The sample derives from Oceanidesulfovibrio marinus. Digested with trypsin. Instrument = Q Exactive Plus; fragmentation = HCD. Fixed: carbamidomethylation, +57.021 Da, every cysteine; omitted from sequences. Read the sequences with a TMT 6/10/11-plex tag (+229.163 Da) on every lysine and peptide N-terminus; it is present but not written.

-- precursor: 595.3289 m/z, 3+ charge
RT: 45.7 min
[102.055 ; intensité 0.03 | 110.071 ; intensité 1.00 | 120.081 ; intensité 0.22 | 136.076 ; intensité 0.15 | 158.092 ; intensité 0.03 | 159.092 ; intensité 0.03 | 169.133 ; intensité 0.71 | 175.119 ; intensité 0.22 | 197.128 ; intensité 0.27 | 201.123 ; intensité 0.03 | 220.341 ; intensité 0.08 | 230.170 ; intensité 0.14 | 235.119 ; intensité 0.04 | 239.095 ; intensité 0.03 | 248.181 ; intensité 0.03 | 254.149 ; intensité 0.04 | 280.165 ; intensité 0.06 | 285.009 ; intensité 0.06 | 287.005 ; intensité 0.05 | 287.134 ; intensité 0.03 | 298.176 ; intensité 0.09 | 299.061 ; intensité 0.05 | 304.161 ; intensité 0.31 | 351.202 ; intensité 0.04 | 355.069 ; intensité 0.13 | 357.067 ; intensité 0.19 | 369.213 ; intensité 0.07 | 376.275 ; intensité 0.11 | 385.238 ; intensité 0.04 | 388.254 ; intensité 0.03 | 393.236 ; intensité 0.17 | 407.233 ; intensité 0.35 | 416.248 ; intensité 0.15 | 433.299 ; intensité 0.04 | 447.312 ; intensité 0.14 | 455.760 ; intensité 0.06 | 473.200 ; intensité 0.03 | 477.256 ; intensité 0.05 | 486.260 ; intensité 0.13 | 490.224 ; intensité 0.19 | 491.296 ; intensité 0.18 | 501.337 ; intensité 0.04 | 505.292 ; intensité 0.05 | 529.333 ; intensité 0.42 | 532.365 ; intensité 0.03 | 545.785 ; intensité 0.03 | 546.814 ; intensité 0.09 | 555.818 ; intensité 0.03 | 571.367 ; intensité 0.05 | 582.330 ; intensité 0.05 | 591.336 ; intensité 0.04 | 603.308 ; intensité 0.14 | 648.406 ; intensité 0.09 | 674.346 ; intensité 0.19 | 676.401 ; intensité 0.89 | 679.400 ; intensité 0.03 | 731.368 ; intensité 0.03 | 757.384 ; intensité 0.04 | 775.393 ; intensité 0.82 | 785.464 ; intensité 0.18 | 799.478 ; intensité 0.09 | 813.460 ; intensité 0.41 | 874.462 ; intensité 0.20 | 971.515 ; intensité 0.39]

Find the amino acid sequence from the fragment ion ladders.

The neutral mass calculated from the precursor m/z 595.3289 and charge 3+ is 1782.965 Da.

y series | from C-terminus | start H2O + H+ (19.018):
y1 175.119: +156.101 = R
y2 304.161: +129.042 = E
y? 490.224: +186.063 = possibly W, or A + D, or E + G
y? 603.308: +113.084 = L/I
y? 674.346: +71.038 = A
y? 775.393: +101.047 = T
y? 874.462: +99.069 = V
y? 971.515: +97.053 = P
Subtracting the last y ion from MH+: 812.46 = an unresolved gap

The b ladder begins at 1.007 (a proton) and is read from the N-terminus:
b1 416.248: +415.241 = W with the terminal +229.16
b2 529.333: +113.085 = L/I
b3 676.401: +147.068 = F
b4 813.460: +137.059 = H

Putting the steps together: WLFHPVTAL<186.063>ER. This is not a full sequence. L = Leu or Ile.

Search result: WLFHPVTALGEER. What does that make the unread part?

186.063: GE, 186.064 by calculation
The whole peptide comes to 1782.962 Da, against 1782.965 measured.

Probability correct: 99%
Interpreted peaks: H immonium at 110.071; b3 at 676.401; y7 at 775.393; internal PV-CO at 169.133; b2 at 529.333; b4 at 813.460; y9 at 971.515; b4²⁺ at 407.233; y2 at 304.161; internal PV at 197.128; y1 at 175.119; F immonium at 120.081; y8 at 874.462; y6 at 674.346; y4 at 490.224; a4 at 785.464; b1 at 416.248; y5 at 603.308; whole tag at 230.170; y9²⁺ at 486.260; a3 at 648.406; b7-H2O²⁺ at 546.814; internal PVT at 298.176; internal PVTA at 369.213; b5²⁺ at 455.760; internal PVT-H2O at 280.165; y9-H2O²⁺ at 477.256; b6²⁺ at 505.292; b8-H2O²⁺ at 582.330; a2 at 501.337; internal HP at 235.119; b8²⁺ at 591.336; y7-H2O at 757.384; a1 at 388.254; y4-NH3 at 473.200; y2-NH3 at 287.134; W immonium at 159.092; b7²⁺ at 555.818; internal VT at 201.123; y10-H2O²⁺ at 545.785; E immonium at 102.055; y1-NH3 at 158.092